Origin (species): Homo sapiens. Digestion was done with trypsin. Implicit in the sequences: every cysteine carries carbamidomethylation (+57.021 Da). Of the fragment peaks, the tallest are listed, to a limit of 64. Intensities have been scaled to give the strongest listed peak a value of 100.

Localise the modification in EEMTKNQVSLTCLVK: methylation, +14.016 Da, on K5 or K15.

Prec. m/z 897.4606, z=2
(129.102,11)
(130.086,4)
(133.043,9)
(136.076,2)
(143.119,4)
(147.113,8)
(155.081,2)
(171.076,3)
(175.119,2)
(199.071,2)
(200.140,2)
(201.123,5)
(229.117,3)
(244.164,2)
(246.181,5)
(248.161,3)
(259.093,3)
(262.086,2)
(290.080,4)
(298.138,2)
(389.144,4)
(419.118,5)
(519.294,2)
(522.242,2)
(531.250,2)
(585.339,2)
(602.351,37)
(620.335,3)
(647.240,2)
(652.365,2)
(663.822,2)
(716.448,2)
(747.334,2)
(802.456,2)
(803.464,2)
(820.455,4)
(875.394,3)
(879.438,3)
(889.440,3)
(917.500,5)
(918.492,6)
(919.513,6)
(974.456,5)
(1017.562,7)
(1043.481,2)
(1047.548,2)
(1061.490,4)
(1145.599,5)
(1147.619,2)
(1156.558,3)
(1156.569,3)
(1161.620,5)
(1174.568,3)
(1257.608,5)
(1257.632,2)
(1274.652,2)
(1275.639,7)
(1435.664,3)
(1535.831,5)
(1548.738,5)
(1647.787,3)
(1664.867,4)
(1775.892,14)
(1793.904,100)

Assigned site K5: EEMTK[Methyl]NQVSLTCLVK. On the basis of y1 at 147.113, y8 at 919.513 and b11 at 1275.639, the site that fits is K5, not K15.

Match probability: 90%
Fragment assignments:
- 129.102: y1-H2O
- 130.086: y1-NH3
- 133.043: Imm-C(cam)
- 147.113: y1
- 246.181: y2
- 259.093: b2
- 519.294: y4
- 522.242: b9-H2O²⁺
- 531.250: b9²⁺
- 620.335: y5
- 652.365: y11²⁺
- 747.334: b6
- 802.456: y7-H2O
- 803.464: y7-H2O 13C
- 820.455: y7
- 875.394: b7
- 919.513: y8
- 974.456: b8
- 1043.481: b9-H2O
- 1061.490: b9
- 1156.569: b10-H2O
- 1161.620: y10
- 1174.568: b10
- 1257.608: b11-H2O
- 1275.639: b11
- 1435.664: b12
- 1535.831: y13
- 1548.738: b13
- 1647.787: b14
- 1664.867: y14
- 1793.904: p